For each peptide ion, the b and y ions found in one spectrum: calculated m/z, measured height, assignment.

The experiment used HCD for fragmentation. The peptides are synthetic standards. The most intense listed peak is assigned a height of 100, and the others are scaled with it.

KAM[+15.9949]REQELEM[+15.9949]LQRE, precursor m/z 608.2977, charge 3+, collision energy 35
1131.5463:4.4 b9,1063.5088:6.7 y8,1002.5037:4.4 b8
934.4662:20.0 y7,889.4196:20.0 b7,847.8954:42.2 y13 2+
821.3822:75.5 y6,812.3769:22.2 y12 2+,760.3770:8.9 b6
738.8592:11.1 y11 2+,692.3396:66.6 y5,639.7945:20.0 b10 2+
632.3185:11.1 b5,566.2768:55.5 b9 2+,545.3042:100.0 y4
503.2759:4.4 b4,501.7555:51.1 b8 2+,467.7368:2.2 y7 2+
445.2134:77.7 b7 2+,432.2201:82.2 y3,411.1947:2.2 y6 2+
380.6922:26.6 b6 2+,347.1747:4.4 b3,346.6734:6.7 y5 2+
316.6629:11.1 b5 2+,304.1616:40.0 y2,273.1557:4.4 y4 2+
200.1394:11.1 b2,148.0604:24.4 y1

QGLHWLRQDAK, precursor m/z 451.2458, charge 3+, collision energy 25
612.3358:15.6 y10 2+,603.3123:13.3 b10 2+,583.8251:8.9 y9 2+
567.7938:22.2 b9 2+,527.2831:15.6 y8 2+,458.7536:24.4 y7 2+
365.7140:4.4 y6 2+,218.1499:100.0 y2,186.0873:2.2 b2
147.1128:17.8 y1

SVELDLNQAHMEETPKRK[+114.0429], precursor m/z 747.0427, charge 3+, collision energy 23
1027.0103:100.0 y16 2+,962.4889:58.0 y15 2+,905.9468:67.0 y14 2+
848.4334:27.0 y13 2+,791.8914:31.0 y12 2+,734.8699:5.0 y11 2+
670.8406:8.0 y10 2+,657.3454:3.0 b6,635.3221:5.0 y9 2+
544.2613:9.0 b5,429.2344:8.0 b4,316.1503:30.0 b3
187.1077:36.0 b2

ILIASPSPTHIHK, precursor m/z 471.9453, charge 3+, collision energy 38
1074.5691:9.0 y10,1003.5320:9.0 y9,916.4999:25.0 y8
819.4471:24.0 y7,732.4152:55.0 y6,635.3624:9.0 y5
537.7881:2.0 y10 2+,534.3147:15.0 y4,509.2900:1.0 b10 2+
502.2696:15.0 y9 2+,458.7536:39.0 y8 2+,410.2272:17.0 y7 2+
397.2558:13.0 y3,366.7112:34.0 y6 2+,340.2595:4.0 b3
284.1717:41.0 y2,227.1754:100.0 b2,147.1128:18.0 y1